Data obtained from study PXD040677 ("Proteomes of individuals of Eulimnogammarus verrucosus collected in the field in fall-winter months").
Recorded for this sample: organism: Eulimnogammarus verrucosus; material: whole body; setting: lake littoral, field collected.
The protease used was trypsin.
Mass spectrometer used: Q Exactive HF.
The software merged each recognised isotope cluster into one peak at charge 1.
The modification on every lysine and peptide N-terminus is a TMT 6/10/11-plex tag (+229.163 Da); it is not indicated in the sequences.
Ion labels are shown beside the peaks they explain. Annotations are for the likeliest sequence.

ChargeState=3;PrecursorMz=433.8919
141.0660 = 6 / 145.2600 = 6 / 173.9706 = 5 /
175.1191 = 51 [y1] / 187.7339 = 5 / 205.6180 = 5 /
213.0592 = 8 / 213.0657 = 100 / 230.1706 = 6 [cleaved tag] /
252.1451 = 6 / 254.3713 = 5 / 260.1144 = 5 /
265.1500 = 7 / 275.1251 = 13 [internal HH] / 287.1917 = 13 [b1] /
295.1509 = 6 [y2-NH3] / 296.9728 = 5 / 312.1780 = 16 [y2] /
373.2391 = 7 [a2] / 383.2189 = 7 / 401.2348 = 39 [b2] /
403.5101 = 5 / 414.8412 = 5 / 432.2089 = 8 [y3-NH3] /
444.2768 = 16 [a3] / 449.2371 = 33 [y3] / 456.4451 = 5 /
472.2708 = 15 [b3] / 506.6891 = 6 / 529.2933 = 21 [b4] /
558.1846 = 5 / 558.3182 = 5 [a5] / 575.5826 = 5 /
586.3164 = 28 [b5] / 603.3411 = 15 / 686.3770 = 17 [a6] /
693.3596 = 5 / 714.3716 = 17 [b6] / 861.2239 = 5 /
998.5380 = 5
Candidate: GNAGGQHHHR
ID confidence: secure, 99%
Modifications: only the fixed ones | Calculated monoisotopic mass: 1298.6544 Da | Cleavages seen: 9 of 9 | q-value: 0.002 | Observed mass: 1298.654 Da | Order taken from the database: none